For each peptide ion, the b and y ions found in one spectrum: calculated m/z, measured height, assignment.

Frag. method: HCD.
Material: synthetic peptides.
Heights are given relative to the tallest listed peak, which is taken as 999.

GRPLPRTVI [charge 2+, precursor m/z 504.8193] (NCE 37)
132.1019	71	y(1)
214.1299	464	b(2)
231.1703	36	y(2)
261.1634	24	b(5)++
339.2139	178	b(6)++
389.7378	71	b(7)++
398.2580	59	y(7)++
424.2667	226	b(4)
439.2720	71	b(8)++
476.3085	24	y(8)++
488.3191	24	y(4)
521.3195	24	b(5)
585.3719	452	y(5)
698.4559	71	y(6)
795.5087	999	y(7)

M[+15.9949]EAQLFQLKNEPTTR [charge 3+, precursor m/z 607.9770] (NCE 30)
175.1190	276	y(1)
237.6372	34	y(4)++
277.0853	344	b(2)
348.1224	207	b(3)
423.2274	138	y(7)++
474.2671	586	y(4)
476.1810	34	b(4)
479.7694	172	y(8)++
543.7988	69	y(9)++
589.2650	69	b(5)
603.3097	207	y(5)
617.3329	620	y(10)++
673.8750	344	y(11)++
717.3526	723	y(6)
737.9042	379	y(12)++
773.4229	999	y(13)++
837.9441	207	y(14)++
845.4476	379	y(7)
958.5316	276	y(8)
1086.5902	138	y(9)
1233.6586	69	y(10)

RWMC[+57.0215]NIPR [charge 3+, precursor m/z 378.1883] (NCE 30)
136.5895	30	y(2)++
175.1190	529	y(1)
272.1717	999	y(2)
343.1877	110	b(2)
385.2558	300	y(3)
474.2282	460	b(3)
499.2987	230	y(4)
634.2589	130	b(4)
659.3293	90	y(5)
748.3018	380	b(5)

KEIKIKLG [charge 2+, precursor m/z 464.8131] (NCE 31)
189.1234	999	y(2)
258.1448	261	b(2)
317.2183	912	y(3)
370.7551	434	b(6)++
371.2289	608	b(3)
427.2971	869	b(7)++
430.3024	478	y(4)
499.3239	348	b(4)
558.3973	608	y(5)
612.4079	869	b(5)
671.4814	956	y(6)
740.5029	217	b(6)
800.5240	956	y(7)

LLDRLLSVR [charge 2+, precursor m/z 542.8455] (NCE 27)
175.1190	470	y(1)
227.1754	80	b(2)
274.1874	30	y(2)
361.2194	90	y(3)
372.2480	999	y(6)++
406.2554	20	b(7)++
429.7614	40	y(7)++
474.3035	80	y(4)
486.3035	40	y(8)++
498.3035	70	b(4)
587.3875	100	y(5)
611.3875	30	b(5)
724.4716	100	b(6)
811.5036	100	b(7)
910.5720	330	b(8)